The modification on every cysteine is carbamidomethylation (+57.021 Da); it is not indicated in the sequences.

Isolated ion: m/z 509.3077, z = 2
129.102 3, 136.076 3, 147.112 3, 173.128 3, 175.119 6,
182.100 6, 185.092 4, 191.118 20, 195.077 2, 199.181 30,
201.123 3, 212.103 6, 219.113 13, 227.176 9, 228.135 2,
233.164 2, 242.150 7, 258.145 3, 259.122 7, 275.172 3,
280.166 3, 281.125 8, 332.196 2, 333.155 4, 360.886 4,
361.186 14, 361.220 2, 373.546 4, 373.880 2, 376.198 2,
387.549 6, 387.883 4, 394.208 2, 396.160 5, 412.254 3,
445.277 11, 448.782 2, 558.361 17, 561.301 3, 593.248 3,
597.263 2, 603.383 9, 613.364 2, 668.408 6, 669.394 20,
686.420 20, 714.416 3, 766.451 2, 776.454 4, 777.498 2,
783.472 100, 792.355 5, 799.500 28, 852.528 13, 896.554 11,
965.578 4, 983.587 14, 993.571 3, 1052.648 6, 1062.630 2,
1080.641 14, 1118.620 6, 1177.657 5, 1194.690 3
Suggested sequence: AFIQLGLQK
Probability correct: 0.99
Could also be: -
PTMs: none
Bonds covered: 6 of 8
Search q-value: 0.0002
Order not shown by the fragments: A1-F2, G6-L7
Interpreted peaks: 799.500 y7+; 669.394 y6-NH3+; 686.420 y6+; 191.118 a2+; 558.361 y5+; 219.113 b2+; 445.277 y4+; 147.112 y1+; 129.102 y1-H2O+; 258.145 y2-NH3+; 275.172 y2+; 412.254 internal-IQLG; 332.196 b3+

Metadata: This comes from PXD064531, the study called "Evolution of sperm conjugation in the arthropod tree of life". Sample details: organism: Cuerna striata; material: spermatostyles (pooled from several males); extract: SDS-PAGE gel slice, in-gel tryptic digest; fraction: gel slice 2. Peptides were generated by digestion with trypsin. Acquisition instrument: Orbitrap Fusion Lumos.